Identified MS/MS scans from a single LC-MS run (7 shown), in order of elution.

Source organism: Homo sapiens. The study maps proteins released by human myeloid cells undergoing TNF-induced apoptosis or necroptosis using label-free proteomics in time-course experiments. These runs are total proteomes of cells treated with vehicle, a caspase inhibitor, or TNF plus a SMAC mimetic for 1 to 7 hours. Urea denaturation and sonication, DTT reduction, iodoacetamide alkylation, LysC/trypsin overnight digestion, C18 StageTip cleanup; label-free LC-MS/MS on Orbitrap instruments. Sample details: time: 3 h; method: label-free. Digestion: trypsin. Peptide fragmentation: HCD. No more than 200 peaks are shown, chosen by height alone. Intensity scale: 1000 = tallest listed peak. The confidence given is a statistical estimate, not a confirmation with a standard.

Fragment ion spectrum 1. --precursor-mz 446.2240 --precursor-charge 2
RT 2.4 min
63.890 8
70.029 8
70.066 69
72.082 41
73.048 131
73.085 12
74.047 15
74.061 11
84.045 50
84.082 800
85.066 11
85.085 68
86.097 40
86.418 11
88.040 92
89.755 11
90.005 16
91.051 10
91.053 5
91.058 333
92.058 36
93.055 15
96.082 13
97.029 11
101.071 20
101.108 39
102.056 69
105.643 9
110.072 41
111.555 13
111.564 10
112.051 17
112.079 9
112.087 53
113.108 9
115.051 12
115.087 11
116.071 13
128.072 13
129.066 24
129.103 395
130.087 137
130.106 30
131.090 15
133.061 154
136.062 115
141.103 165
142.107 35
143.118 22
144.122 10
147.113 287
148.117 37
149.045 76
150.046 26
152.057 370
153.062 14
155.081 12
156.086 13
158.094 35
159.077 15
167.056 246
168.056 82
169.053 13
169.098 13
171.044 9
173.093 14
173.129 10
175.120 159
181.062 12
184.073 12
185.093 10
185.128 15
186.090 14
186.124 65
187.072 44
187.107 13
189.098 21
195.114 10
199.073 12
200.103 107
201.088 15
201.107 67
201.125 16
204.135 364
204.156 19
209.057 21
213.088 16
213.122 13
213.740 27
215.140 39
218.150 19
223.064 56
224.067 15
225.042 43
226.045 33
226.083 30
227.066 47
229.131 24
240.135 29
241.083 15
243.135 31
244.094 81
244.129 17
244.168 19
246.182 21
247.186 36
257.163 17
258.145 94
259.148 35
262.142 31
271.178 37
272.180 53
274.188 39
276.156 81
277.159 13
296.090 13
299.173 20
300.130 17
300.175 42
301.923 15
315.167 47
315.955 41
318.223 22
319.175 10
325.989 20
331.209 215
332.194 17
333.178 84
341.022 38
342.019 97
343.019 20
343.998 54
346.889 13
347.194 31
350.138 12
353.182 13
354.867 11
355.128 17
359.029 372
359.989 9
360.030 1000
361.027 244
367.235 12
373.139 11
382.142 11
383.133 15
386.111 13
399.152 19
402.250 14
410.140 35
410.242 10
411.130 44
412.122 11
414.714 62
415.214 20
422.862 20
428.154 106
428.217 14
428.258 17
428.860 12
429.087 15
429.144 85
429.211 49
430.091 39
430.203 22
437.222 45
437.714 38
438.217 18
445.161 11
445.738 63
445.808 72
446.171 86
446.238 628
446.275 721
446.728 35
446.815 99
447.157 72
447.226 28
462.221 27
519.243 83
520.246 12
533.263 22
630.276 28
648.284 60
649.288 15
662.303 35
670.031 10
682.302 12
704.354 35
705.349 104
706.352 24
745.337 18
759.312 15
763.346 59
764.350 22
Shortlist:
1) KETDAAEK (90%)
Share of listed intensity explained: 21%
Peaks accounted for: Imm-T at 74.061 | Imm-E-H2O at 84.045 | Imm-K-NH3 at 84.082 | Imm-K-NH3 13C at 85.085 | Imm-D at 88.040 | a1 at 101.108 | Imm-E at 102.056 | y1-H2O at 129.103 | y1-NH3 at 130.087 | y1-H2O 13C at 130.106 | y1-NH3 13C at 131.090 | y1 at 147.113 | y1 13C at 148.117 | b2-H2O at 240.135 | b2 at 258.145 | b2 13C at 259.148 | y2 at 276.156 | y2 13C at 277.159 | y3 at 347.194 | parent-H2O^2 at 437.222 | parent-NH3^2 at 437.714 | parent-NH3^2 13C at 438.217 | y5 at 533.263 | b7 at 745.337 | y7 at 763.346 | y7 13C at 764.350

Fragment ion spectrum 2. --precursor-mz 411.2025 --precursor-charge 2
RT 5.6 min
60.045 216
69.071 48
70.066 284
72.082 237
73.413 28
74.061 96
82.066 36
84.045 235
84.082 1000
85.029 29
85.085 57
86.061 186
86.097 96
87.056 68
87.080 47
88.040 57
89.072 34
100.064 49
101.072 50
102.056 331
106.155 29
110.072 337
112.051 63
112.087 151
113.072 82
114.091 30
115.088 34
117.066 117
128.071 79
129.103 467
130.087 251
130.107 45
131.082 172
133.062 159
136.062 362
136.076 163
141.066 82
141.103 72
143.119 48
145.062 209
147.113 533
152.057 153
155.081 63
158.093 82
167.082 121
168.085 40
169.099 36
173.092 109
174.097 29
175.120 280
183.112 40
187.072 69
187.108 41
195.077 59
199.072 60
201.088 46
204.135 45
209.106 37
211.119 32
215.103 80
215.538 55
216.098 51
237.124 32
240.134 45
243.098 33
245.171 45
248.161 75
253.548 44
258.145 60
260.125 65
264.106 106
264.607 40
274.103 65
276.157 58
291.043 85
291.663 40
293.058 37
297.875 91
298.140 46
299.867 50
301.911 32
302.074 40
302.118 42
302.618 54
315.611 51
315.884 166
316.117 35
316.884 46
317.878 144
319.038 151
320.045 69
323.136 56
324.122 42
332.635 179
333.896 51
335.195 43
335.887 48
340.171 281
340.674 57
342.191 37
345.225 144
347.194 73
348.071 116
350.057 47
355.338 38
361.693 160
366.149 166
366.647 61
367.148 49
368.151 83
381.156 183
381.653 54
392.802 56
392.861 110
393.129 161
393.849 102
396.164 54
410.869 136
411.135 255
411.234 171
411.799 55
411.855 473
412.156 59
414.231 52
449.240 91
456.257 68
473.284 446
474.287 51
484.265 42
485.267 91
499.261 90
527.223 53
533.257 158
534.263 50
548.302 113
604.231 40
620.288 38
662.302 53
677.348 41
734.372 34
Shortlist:
1) SGEVNSTK (99%)
Share of listed intensity explained: 29%
Peaks accounted for: a1 at 60.045 | Imm-V at 72.082 | Imm-T at 74.061 | Imm-E-H2O at 84.045 | Imm-K-NH3 at 84.082 | Imm-K-NH3 13C at 85.085 | Imm-N at 87.056 | Imm-E at 102.056 | a2 at 117.066 | y1-H2O at 129.103 | y1-NH3 at 130.087 | y1-H2O 13C at 130.107 | b2 at 145.062 | y1 at 147.113 | y2 at 248.161 | b3 at 274.103 | y3 at 335.195 | y4 at 449.240 | y5 at 548.302 | y6 at 677.348 | y7 at 734.372

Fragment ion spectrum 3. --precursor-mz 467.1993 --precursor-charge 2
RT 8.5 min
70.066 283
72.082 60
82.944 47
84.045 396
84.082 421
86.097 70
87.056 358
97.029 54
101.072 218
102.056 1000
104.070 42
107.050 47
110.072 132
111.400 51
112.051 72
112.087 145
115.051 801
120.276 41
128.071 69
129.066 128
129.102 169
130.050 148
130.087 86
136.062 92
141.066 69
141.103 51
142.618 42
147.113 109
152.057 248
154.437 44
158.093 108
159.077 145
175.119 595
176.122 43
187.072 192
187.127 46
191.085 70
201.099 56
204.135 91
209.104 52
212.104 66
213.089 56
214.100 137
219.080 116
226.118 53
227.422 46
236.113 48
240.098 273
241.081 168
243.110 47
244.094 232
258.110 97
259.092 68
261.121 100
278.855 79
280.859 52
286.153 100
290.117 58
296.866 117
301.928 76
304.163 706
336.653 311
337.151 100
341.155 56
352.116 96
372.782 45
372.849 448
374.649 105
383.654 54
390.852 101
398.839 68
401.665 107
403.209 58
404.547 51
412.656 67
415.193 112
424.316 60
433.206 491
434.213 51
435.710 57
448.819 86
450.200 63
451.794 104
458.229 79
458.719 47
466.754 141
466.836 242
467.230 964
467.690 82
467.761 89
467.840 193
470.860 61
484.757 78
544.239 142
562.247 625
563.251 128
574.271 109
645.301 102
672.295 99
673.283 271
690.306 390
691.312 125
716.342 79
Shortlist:
1) GGEQEEER (99%)
Share of listed intensity explained: 46%
Peaks accounted for: Imm-E-H2O at 84.045 | a2 at 87.056 | Imm-Q at 101.072 | Imm-E at 102.056 | Imm-R-NH3 at 112.087 | b2 at 115.051 | y1-NH3 at 158.093 | y1 at 175.119 | y1 13C at 176.122 | b3 at 244.094 | y2-H2O at 286.153 | y2 at 304.163 | y5-H2O^2 at 336.653 | y6-NH3^2 at 401.665 | y3-H2O at 415.193 | y3 at 433.206 | y3 13C at 434.213 | y4-H2O at 544.239 | y4 at 562.247 | y4 13C at 563.251 | y5-H2O at 672.295 | y5-NH3 at 673.283 | y5 at 690.306 | y5 13C at 691.312

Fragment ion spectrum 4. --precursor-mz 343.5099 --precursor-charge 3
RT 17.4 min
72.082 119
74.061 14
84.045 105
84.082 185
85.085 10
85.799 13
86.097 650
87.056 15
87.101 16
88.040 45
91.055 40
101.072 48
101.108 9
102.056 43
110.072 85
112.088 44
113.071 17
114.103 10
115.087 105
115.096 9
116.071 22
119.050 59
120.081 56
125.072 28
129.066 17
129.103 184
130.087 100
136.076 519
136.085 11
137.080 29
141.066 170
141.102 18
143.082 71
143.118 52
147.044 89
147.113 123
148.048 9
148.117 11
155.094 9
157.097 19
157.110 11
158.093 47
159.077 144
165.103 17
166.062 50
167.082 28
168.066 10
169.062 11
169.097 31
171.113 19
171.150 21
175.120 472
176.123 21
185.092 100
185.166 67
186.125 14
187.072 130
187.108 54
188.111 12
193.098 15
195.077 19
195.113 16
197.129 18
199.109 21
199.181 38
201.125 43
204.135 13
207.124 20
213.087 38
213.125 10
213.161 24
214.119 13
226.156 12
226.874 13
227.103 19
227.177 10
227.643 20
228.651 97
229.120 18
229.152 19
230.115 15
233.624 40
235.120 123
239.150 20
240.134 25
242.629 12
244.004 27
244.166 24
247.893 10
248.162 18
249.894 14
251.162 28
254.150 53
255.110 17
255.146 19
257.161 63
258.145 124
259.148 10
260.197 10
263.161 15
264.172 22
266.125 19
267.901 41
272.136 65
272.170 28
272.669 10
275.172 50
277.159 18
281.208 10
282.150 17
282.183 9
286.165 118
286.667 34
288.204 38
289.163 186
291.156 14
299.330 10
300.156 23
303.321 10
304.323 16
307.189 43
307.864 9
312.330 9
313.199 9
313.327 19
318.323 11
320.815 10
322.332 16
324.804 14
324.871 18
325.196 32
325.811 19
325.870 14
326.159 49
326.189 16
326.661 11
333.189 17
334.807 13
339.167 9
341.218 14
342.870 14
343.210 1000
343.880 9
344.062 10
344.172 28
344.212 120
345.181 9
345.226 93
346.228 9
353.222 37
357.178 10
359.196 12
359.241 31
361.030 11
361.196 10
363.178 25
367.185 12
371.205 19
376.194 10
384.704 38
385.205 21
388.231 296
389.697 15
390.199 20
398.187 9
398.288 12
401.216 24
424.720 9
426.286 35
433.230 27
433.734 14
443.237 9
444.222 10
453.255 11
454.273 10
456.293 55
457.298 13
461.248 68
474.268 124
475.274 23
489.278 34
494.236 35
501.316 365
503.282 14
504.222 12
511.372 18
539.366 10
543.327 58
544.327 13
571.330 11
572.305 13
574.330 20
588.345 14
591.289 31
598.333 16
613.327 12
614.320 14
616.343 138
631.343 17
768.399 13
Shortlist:
1) YPHQLDQK (99%)
Share of listed intensity explained: 28%
Peaks accounted for: y1^2 at 74.061 | Imm-Q-NH3 at 84.045 | Imm-K-NH3 at 84.082 | Imm-K-NH3 13C at 85.085 | Imm-L/I at 86.097 | Imm-L/I 13C at 87.101 | Imm-D at 88.040 | Imm-Q at 101.072 | Imm-K at 101.108 | Imm-H at 110.072 | y1-H2O at 129.103 | y1-NH3 at 130.087 | Imm-Y at 136.076 | Imm-Y 13C at 137.080 | y1 at 147.113 | y1 13C at 148.117 | b4-NH3^2 at 255.110 | y2-H2O at 257.161 | y2-NH3 at 258.145 | y2-NH3 13C at 259.148 | y2 at 275.172 | int QLD at 357.178 | int PHQ at 363.178 | y6-NH3^2 at 376.194 | y6^2 at 384.704 | y6^2 13C at 385.205 | y3 at 390.199 | b3 at 398.187 | y7-NH3^2 at 424.720 | y7^2 at 433.230 | y7^2 13C at 433.734 | int HQLD at 494.236 | y4 at 503.282 | int PHQLD at 591.289 | y5-H2O at 613.327 | y5-NH3 at 614.320 | y5 at 631.343 | y6 at 768.399

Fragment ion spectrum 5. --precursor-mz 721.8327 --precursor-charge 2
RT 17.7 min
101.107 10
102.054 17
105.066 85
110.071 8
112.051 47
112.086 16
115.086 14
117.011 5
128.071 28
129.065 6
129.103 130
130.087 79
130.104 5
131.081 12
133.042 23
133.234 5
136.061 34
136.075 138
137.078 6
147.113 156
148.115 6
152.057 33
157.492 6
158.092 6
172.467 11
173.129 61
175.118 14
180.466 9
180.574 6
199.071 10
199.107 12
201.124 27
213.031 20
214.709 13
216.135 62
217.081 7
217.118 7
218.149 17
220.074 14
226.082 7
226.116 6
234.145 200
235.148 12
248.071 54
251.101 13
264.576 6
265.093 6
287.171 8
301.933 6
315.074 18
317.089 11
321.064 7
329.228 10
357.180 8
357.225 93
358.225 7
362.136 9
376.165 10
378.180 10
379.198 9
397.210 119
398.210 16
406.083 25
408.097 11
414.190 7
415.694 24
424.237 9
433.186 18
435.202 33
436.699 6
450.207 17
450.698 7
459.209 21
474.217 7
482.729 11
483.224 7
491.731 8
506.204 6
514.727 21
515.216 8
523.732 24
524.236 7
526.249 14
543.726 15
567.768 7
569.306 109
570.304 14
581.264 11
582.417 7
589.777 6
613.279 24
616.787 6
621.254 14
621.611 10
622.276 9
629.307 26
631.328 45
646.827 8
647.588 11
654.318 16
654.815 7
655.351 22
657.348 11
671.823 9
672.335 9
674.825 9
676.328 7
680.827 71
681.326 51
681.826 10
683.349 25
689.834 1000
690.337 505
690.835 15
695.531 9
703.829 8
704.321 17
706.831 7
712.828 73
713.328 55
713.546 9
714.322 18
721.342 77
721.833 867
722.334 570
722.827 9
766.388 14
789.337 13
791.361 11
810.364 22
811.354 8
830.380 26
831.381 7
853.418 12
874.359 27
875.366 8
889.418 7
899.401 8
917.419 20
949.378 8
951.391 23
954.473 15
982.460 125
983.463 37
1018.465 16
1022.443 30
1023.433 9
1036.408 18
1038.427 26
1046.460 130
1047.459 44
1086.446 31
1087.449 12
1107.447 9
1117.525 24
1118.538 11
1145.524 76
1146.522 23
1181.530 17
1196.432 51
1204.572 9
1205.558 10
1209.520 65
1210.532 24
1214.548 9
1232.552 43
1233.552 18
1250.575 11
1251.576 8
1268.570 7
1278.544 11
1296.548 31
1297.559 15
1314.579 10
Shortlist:
1) SIRPDNM(ox)SEYSK (99%)
Share of listed intensity explained: 78%
Peaks accounted for: Imm-K at 101.107 | Imm-E at 102.054 | Imm-R-NH3 at 112.086 | y1-H2O at 129.103 | y1-NH3 at 130.087 | Imm-Y at 136.075 | Imm-Y 13C at 137.078 | y1 at 147.113 | y1 13C at 148.115 | a2 at 173.129 | b2 at 201.124 | y2-H2O at 216.135 | y2-NH3 at 217.118 | y2 at 234.145 | y2 13C at 235.148 | a3 at 329.228 | b3 at 357.225 | y3-H2O at 379.198 | y3 at 397.210 | y3 13C at 398.210 | b7^2 at 415.694 | b8-H2O^2 at 450.207 | b8-NH3^2 at 450.698 | b8^2 at 459.209 | b9-H2O^2 at 514.727 | b9-NH3^2 at 515.216 | b9^2 at 523.732 | b9^2 13C at 524.236 | y4 at 526.249 | y9^2 at 543.726 | b5 at 569.306 | b5 13C at 570.304 | y5 at 613.279 | a6 at 655.351 | b6 at 683.349 | parent-CH4SO^2 at 689.834 | parent-CH4SO^2 13C at 690.337 | parent-CH4SO^2 13C2 at 690.835 | parent-H2O^2 at 712.828 | parent-H2O^2 13C at 713.328 | parent^2 at 721.833 | parent^2 13C at 722.334 | b7-CH4SO at 766.388 | y7-CH4SO at 810.364 | b7 at 830.380 | b7 13C at 831.381 | b8-CH4SO at 853.418 | y7 at 874.359 | y7 13C at 875.366 | a8 at 889.418 | b8-H2O at 899.401 | b8 at 917.419 | b9-CH4SO at 982.460 | b9-CH4SO 13C at 983.463 | a9 at 1018.465 | y9-CH4SO at 1022.443 | b9 at 1046.460 | b9 13C at 1047.459 | y9 at 1086.446 | y9 13C at 1087.449 | b10-CH4SO at 1145.524 | b10-CH4SO 13C at 1146.522 | a10 at 1181.530 | b10 at 1209.520 | b10 13C at 1210.532 | b11-CH4SO at 1232.552 | b11-CH4SO 13C at 1233.552 | b11-H2O at 1278.544 | b11 at 1296.548 | b11 13C at 1297.559

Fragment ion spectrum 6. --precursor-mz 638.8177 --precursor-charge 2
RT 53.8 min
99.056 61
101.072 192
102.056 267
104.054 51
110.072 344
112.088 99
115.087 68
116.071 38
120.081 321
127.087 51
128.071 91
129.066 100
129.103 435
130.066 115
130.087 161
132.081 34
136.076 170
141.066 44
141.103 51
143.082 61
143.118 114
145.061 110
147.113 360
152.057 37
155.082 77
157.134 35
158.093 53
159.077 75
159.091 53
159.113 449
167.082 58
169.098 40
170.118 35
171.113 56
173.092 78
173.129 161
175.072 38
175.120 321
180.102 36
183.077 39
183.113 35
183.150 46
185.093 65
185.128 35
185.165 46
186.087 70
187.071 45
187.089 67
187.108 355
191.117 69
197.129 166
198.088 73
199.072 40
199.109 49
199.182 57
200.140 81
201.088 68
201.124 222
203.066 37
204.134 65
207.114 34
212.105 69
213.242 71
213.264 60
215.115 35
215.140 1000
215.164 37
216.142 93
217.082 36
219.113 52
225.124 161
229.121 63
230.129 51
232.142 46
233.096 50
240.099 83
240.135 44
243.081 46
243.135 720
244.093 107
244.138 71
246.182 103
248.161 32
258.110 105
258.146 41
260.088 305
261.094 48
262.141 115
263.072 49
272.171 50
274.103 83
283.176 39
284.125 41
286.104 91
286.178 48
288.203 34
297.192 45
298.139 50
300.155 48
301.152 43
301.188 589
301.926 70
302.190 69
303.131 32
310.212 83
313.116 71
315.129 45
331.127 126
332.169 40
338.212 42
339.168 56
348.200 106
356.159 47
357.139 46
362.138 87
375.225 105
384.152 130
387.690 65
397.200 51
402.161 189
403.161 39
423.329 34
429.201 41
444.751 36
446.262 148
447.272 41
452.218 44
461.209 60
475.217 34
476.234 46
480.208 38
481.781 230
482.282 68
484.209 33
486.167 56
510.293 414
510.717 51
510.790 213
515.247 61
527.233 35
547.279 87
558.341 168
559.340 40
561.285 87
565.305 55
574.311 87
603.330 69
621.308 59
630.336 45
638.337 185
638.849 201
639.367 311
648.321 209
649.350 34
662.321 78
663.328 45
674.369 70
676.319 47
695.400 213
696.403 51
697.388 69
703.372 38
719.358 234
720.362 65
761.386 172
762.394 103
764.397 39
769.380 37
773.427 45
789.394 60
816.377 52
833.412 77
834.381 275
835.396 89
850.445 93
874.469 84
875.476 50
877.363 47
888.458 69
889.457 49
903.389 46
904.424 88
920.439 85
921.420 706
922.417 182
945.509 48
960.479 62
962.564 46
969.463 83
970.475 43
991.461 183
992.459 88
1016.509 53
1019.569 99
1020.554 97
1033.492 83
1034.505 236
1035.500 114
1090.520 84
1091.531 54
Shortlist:
1) SVVSDLEADDVK (90%)
Share of listed intensity explained: 14%
Peaks accounted for: Imm-E at 102.056 | y1-H2O at 129.103 | y1-NH3 at 130.087 | y1 at 147.113 | a2 at 159.113 | b2-H2O at 169.098 | b2 at 187.108 | y2 at 246.182 | b3 at 286.178 | y4 at 476.234 | y5 at 547.279 | y6 at 676.319 | y7 at 789.394 | y8 at 904.424 | y9 at 991.461 | y9 13C at 992.459 | y10 at 1090.520 | y10 13C at 1091.531
Probably mixed in: SGDAAIVDM(ox)VPGK (2+), giving b2 at 145.061 | y2 at 204.134 | b3 at 260.088 | y3 at 301.188 | b4 at 331.127 | b5 at 402.161 | b6 at 515.247 | y6 at 662.321 | y7 at 761.386 | y8 at 874.469 | y9 at 945.509

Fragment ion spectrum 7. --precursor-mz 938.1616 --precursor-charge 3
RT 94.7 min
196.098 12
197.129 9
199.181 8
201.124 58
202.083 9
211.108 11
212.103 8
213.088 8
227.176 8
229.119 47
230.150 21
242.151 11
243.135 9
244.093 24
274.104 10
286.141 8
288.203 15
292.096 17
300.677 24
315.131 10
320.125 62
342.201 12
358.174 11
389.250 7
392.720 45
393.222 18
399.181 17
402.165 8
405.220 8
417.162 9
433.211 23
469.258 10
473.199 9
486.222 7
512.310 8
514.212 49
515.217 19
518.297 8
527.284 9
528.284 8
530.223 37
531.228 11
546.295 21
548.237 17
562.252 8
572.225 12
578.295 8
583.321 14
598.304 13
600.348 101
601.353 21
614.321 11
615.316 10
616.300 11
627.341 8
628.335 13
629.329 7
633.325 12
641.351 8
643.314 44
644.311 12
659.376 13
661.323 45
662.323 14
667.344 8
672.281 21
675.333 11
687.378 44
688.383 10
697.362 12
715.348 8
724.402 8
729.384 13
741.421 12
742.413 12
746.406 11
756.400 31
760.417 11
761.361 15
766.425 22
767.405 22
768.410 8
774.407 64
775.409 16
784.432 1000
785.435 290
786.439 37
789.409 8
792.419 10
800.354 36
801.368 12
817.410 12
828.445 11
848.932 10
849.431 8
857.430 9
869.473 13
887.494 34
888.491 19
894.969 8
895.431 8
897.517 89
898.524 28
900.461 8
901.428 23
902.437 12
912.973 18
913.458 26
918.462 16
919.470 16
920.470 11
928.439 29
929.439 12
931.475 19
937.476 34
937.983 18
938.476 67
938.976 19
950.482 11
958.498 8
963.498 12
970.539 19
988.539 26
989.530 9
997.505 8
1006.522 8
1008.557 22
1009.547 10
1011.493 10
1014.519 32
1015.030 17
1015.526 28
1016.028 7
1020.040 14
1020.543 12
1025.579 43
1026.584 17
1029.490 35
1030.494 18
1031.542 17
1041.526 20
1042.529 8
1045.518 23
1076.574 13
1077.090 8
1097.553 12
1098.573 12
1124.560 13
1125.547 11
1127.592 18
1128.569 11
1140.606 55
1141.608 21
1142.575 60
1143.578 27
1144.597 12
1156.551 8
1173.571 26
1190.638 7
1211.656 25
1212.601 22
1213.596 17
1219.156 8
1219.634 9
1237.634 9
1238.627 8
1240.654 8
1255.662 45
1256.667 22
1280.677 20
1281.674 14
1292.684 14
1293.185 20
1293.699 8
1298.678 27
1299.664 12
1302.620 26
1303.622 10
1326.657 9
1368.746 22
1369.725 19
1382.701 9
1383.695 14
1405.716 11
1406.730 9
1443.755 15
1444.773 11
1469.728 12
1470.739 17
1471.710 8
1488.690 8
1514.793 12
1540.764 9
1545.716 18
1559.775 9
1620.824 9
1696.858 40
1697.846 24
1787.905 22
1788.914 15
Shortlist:
1) EVFGDLLLTKPTEASADQLPSPSQLR (99%)
Share of listed intensity explained: 64%
Peaks accounted for: int LL-CO at 199.181 | a2 at 201.124 | b2-H2O at 211.108 | int LL at 227.176 | b2 at 229.119 | int TK at 230.150 | int QL at 242.151 | int DQ at 244.093 | int SAD at 274.104 | int GDL at 286.141 | y2 at 288.203 | y5^2 at 300.677 | int ADQ at 315.131 | int FGD at 320.125 | int DLL at 342.201 | b3-H2O at 358.174 | y7^2 at 392.720 | y7^2 13C at 393.222 | int SADQ at 402.165 | b4 at 433.211 | int PTEAS at 486.222 | b5-H2O at 530.223 | b5-H2O 13C at 531.228 | b5 at 548.237 | y5-NH3 at 583.321 | y5 at 600.348 | y5 13C at 601.353 | a6 at 633.325 | b6-H2O at 643.314 | b6 at 661.323 | b6 13C at 662.323 | y6 at 687.378 | y6 13C at 688.383 | a7 at 746.406 | b7-H2O at 756.400 | y7-H2O at 766.425 | y7-NH3 at 767.405 | y7-NH3 13C at 768.410 | b7 at 774.407 | b7 13C at 775.409 | y7 at 784.432 | y7 13C at 785.435 | y7 13C2 at 786.439 | b15-H2O^2 at 792.419 | b16-NH3^2 at 828.445 | y16^2 at 848.932 | y16^2 13C at 849.431 | b8-H2O at 869.473 | b8 at 887.494 | b8 13C at 888.491 | y8 at 897.517 | y8 13C at 898.524 | y17^2 at 912.973 | b18^2 at 958.498 | y18^2 at 963.498 | b9-H2O at 970.539 | b9 at 988.539 | b19-NH3^2 at 1006.522 | y9-NH3 at 1008.557 | y19^2 at 1020.040 | y19^2 13C at 1020.543 | y9 at 1025.579 | y9 13C at 1026.584 | y20^2 at 1076.574 | b21-NH3^2 at 1098.573 | y10 at 1140.606 | y10 13C at 1141.608 | y22^2 at 1190.638 | y11 at 1211.656 | y23^2 at 1219.156 | y12-H2O at 1280.677 | y12-H2O 13C at 1281.674 | y24^2 at 1292.684 | y24^2 13C at 1293.185 | y12 at 1298.678 | y13 at 1369.725 | b13 at 1443.755 | b14 at 1514.793 | y16 at 1696.858 | b17 at 1787.905 | b17 13C at 1788.914